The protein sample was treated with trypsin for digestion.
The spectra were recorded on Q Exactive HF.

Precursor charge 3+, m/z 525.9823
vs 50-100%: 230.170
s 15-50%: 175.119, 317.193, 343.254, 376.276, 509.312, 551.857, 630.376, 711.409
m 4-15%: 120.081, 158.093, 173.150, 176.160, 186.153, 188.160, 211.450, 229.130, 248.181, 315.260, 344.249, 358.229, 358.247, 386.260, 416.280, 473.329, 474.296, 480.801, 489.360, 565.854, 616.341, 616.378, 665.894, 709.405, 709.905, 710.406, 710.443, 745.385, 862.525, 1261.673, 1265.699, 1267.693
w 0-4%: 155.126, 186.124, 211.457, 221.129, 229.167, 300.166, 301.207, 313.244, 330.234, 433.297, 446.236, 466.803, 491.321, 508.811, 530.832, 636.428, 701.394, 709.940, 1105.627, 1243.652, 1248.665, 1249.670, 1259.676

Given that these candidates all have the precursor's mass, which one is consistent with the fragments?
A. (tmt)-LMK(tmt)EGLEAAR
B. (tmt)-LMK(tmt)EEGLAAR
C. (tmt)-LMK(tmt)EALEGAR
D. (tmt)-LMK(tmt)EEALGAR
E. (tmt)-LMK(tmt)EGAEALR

The answer is A. b and y ions matched to peaks: 13 for A, 10 for B, 8 for C, 8 for D and 8 for E.

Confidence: very strong, 99%
Explained peaks: {"y1": 175.119, "y3": 317.193, "y4": 446.236, "y6": 616.341, "y7": 745.385, "b1": 343.254, "b2": 474.296, "b3++": 416.280, "b4++": 480.801, "b5++": 509.312, "b6++": 565.854, "b7++": 630.376, "b8++": 665.894, "y1-NH3": 158.093, "y2-NH3": 229.130, "y3-NH3": 300.166, "a1": 315.260, "cleaved tag": 230.170}